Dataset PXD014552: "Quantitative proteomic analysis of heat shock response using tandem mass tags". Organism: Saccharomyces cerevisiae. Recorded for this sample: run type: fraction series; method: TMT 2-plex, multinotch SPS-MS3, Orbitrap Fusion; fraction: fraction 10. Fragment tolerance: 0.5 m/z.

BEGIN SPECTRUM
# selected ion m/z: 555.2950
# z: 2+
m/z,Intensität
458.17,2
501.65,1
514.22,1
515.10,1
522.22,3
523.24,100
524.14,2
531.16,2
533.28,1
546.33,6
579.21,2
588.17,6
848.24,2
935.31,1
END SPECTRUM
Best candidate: unassigned